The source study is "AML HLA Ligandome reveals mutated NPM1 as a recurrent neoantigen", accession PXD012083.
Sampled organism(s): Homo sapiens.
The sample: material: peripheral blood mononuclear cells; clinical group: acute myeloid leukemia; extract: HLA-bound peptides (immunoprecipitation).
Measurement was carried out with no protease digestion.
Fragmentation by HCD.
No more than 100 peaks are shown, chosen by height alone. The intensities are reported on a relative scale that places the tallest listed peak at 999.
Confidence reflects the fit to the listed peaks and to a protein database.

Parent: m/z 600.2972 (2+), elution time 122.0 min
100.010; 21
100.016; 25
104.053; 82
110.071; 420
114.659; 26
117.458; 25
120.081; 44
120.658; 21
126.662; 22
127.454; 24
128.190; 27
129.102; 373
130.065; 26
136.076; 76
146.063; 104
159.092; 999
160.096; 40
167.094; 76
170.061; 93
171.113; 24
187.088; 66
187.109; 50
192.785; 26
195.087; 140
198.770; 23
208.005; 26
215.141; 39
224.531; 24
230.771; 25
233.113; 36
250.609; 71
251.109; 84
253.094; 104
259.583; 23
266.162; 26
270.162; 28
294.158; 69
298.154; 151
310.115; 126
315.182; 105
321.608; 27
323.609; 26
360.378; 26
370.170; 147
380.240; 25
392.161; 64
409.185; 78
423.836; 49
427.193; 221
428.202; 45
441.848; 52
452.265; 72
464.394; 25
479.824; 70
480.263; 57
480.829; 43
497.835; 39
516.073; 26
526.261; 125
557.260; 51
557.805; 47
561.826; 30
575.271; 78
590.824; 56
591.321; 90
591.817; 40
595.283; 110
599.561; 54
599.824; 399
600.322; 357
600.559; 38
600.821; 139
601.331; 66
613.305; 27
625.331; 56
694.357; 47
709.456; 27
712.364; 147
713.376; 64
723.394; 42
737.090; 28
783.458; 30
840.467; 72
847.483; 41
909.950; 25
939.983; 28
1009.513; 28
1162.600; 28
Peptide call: [+42.0106]-MWKSVVGHDV
Probability: 0.99
Also possible: none
Error: -0.5 ppm; Intensity explained: 47%; Taxon: Homo sapiens; Neutral mass: 1198.580 Da; Order taken from the database: M1-W2, D9-V10
Interpreted peaks:
104.053 Imm-M
110.071 Imm-H
146.063 a1
159.092 Imm-W
160.096 Imm-W isotope
167.094 GH-CO internal
187.109 SV internal
195.087 GH internal
233.113 y2
253.094 HD internal
294.158 VGH internal
310.115 GHD internal
315.182 WK internal
370.170 y3
409.185 y4-H2O
427.193 y4
526.261 y5
557.260 b4-H2O
575.271 b4
625.331 y6
694.357 y7-H2O
712.364 y7
840.467 y8
1009.513 y9-NH3